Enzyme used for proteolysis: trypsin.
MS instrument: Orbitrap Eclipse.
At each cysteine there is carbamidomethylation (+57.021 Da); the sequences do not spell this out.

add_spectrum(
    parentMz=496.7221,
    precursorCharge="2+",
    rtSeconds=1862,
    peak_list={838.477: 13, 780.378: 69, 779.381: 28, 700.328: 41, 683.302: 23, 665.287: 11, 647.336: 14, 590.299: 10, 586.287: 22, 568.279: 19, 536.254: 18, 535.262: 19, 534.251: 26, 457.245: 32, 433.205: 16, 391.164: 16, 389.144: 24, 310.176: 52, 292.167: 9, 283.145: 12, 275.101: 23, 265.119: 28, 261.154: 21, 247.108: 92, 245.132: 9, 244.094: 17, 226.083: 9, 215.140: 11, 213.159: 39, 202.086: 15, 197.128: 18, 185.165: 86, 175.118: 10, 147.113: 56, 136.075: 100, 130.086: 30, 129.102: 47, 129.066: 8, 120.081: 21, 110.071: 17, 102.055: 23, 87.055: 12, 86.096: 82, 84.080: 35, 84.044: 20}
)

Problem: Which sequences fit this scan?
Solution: EYNEFYK, 0.99

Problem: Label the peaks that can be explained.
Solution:
147.11  y1
310.18  y2
457.25  y3
586.29  y4
700.33  y5
129.10  y1-H2O
130.09  y1-NH3
292.17  y2-H2O
568.28  y4-H2O
683.30  y5-NH3
275.10  b2-H2O
389.14  b3-H2O
102.06  a1
265.12  a2
84.04  imm(E-H2O)
84.08  imm(K-NH3)
87.06  imm(N)
120.08  imm(F)
136.08  imm(Y)

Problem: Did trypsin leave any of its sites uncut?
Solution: No missed cleavages.

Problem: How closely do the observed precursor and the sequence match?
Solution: By calculation the m/z is 496.7216, which means an error of +0.9 ppm.

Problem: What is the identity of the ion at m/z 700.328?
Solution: It is y5 at m/z 700.328: the last 5 residues (NEFYK), charge 1+.

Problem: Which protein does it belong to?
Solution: Heat shock protein 90, putative (TGME49_244560, A0A125YHZ8), residues 371 to 377.